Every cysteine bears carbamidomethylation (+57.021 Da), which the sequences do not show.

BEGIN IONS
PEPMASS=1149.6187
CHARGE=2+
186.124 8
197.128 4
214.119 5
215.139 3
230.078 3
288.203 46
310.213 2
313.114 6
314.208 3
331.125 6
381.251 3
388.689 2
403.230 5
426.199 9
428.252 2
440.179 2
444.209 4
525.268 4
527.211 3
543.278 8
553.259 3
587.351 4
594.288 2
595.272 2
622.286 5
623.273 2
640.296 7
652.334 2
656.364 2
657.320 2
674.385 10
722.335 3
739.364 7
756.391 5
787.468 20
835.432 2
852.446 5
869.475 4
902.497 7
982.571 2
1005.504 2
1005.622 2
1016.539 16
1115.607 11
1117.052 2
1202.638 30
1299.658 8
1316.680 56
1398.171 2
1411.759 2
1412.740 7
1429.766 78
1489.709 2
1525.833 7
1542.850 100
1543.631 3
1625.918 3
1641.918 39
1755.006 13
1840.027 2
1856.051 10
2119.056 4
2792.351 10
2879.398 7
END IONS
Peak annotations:
288.203,y2 +LR
403.230,y3 +D
587.351,y5 +AL
674.385,y6 +S
787.468,y7 +L
902.497,y8 +D
1016.539,y9 +N
1115.607,y10 +V
1202.638,y11 +S
1316.680,y12 +N
1429.766,y13 +L
1542.850,y14 +I
1641.918,y15 +V
1755.006,y16 +L
1856.051,y17 +T
214.119,b2 +NV
657.320,b6
756.391,b7 +V
869.475,b8 +I
1299.658,y12-NH3
1411.759,y13-H2O
1412.740,y13-NH3
1525.833,y14-NH3
527.211,b5-NH3
640.296,b6-NH3
739.364,b7-NH3
852.446,b8-NH3
186.124,a2
197.128,int. TL-H2O
215.139,int. TL
230.078,int. NN[Deamidated]
313.114,int. NN[Deamidated]T-H2O
314.208,int. TLV
331.125,int. NN[Deamidated]T
428.252,int. ILNS
444.209,int. NN[Deamidated]TL
Candidate sequences: {"NVNN[Deamidated]TLVILNSVNDLSALDLR": "tentative", "NVN[Deamidated]NTLVILNSVNDLSALDLR": "tentative"}
From protein: Nucleoporin NUP159 (NUP159, P40477)
Measured neutral mass: 2297.223 Da

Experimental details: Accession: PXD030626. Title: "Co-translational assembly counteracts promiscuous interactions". The sample is from Saccharomyces cerevisiae. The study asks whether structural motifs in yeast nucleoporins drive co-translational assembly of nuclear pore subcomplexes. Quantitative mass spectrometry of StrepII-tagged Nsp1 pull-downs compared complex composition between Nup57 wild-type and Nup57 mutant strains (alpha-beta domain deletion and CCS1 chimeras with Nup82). Peptides were generated by digestion with trypsin. The instrument used was Orbitrap Fusion Lumos. Peaks come from MaxQuant's processed lists, in which most multiply charged fragments are given as 1+.